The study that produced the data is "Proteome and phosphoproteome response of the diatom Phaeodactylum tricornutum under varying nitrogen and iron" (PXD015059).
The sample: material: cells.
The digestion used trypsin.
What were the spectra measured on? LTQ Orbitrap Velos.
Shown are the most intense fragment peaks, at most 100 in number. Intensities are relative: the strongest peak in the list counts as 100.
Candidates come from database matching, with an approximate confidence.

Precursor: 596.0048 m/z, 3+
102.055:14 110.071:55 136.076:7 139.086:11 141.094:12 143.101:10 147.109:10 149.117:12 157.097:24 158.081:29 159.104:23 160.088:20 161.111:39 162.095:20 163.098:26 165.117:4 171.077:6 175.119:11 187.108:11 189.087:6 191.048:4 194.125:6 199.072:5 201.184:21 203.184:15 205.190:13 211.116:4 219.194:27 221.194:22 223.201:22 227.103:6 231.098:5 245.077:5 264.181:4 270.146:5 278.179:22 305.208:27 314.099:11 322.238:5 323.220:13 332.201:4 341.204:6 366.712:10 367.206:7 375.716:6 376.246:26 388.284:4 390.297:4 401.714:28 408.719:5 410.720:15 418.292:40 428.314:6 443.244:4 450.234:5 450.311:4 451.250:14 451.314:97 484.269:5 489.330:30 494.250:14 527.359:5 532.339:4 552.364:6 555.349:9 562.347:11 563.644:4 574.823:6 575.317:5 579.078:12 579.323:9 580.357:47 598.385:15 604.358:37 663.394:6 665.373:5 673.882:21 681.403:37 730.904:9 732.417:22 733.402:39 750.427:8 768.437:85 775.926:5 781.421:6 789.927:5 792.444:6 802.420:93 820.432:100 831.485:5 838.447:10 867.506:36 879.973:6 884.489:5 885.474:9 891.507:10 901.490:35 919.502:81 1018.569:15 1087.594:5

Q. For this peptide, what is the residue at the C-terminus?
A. Lysine (K)

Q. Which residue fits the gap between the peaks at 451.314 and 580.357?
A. The match is glutamate (E): gap 129.043, residue mass 129.043.

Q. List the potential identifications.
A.
1. [iTRAQ8plex]-ALDESVVSTEK[iTRAQ8plex]: 99%

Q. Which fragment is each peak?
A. 451.314 -> y1, 580.357 -> y2, 681.403 -> y3, 341.204 -> y3^2, 768.437 -> y4, 867.506 -> y5, 376.246 -> b1, 489.330 -> b2, 604.358 -> b3, 733.402 -> b4, 820.432 -> b5, 919.502 -> b6, 1018.569 -> b7, 562.347 -> y2-18, 663.394 -> y3-18, 332.201 -> y3-18^2, 750.427 -> y4-18, 375.716 -> y4-18^2, 802.420 -> b5-18, 901.490 -> b6-18, 1087.594 -> b8-18, 891.507 -> a6, 171.077 -> int(ST-18), 187.108 -> int(SV), 189.087 -> int(ST), 231.098 -> int(TE), 245.077 -> int(DE), 102.055 -> immonium E